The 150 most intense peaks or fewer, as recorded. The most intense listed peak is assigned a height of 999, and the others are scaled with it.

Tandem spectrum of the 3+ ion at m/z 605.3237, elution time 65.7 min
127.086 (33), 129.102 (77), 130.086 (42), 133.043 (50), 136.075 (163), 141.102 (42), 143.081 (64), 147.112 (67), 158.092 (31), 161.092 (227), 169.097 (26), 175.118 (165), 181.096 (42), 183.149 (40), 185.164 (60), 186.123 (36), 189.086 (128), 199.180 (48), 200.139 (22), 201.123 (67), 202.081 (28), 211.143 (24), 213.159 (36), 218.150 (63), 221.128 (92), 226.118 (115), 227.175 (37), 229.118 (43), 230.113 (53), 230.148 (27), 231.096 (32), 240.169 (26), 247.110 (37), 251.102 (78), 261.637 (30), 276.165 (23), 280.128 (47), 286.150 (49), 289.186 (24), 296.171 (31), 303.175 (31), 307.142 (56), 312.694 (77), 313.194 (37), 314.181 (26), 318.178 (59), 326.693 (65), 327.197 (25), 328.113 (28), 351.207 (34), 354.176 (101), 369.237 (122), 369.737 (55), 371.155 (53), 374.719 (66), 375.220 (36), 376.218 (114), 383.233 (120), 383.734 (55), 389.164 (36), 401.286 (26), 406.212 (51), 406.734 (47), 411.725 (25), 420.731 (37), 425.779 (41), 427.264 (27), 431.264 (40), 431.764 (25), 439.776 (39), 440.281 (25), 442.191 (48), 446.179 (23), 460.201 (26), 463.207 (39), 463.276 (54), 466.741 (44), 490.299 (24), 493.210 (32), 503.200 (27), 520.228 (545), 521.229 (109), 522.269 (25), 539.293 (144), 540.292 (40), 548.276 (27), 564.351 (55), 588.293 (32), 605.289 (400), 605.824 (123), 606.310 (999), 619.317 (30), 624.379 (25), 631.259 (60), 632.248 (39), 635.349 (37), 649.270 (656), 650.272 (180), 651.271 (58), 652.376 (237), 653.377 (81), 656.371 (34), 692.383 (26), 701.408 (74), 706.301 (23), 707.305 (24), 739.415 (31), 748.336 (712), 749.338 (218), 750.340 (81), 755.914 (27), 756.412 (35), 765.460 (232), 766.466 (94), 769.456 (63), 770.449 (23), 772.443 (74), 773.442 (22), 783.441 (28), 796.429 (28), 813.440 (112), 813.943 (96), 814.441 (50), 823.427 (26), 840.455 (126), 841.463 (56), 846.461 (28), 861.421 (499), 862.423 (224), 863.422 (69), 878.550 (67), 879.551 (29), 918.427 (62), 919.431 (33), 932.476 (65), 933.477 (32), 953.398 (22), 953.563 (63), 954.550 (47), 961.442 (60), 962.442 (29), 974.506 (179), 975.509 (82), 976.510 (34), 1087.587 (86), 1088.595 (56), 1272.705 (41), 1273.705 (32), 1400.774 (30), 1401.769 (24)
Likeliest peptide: TSPQQK[Carbamidomethyl]LIIVEGC[Carbamidomethyl]QR
Confidence in the match: fairly high
Formula: C76H132N24O25S
Monoisotopic mass: 1812.9516 Da
Precursor mass error: -1.3 ppm
Matched intensity: 55%
Bond coverage: 12 of 14
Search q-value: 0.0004
Measured neutral mass: 1812.949 Da
Explained peaks:
748.34  y6
649.27  y5
520.23  y4
861.42  y7
652.38  PQQK[Carbamidomethyl]L internal
765.46  PQQK[Carbamidomethyl]LI internal
161.09  a2
862.42  y7 isotope
749.34  y6 isotope
650.27  y5 isotope
974.51  y8
175.12  y1
539.29  PQQK[Carbamidomethyl] internal
189.09  b2
840.46  b7
226.12  PQ internal
813.44  y13++
521.23  y4 isotope
354.18  PQQ internal
813.94  y13++ isotope
766.47  PQQK[Carbamidomethyl]LI internal isotope
1087.59  y9
975.51  y8 isotope
653.38  PQQK[Carbamidomethyl]L internal isotope
750.34  y6 2nd isotope
863.42  y7 2nd isotope
201.12  VE-CO internal
631.26  y5-H2O
185.16  IV-CO internal
651.27  y5 2nd isotope
841.46  b7 isotope
1088.60  y9 isotope
133.04  immonium C(cam)
814.44  y13++ 2nd isotope
286.15  y2-NH3
199.18  LI-CO internal
229.12  VE internal
1272.71  y10
540.29  PQQK[Carbamidomethyl] internal isotope
632.25  y5-NH3
463.21  y3
420.73  b7++
227.18  LI internal
213.16  IV internal
756.41  y12-H2O++ isotope
976.51  y8 2nd isotope
1273.71  y10 isotope
158.09  y1-NH3
303.18  y2
1400.77  y11
427.26  QK[Carbamidomethyl]L internal
503.20  y4-NH3
755.91  y12-H2O++
823.43  b7-NH3
314.18  QK[Carbamidomethyl] internal
411.73  b7-H2O++
1401.77  y11 isotope
446.18  y3-NH3

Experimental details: Sampled organism(s): Mus musculus. Experimental condition: genotype: wild type. Enzyme: trypsin. The instrument in this experiment was Q Exactive Plus; ions were fragmented by HCD.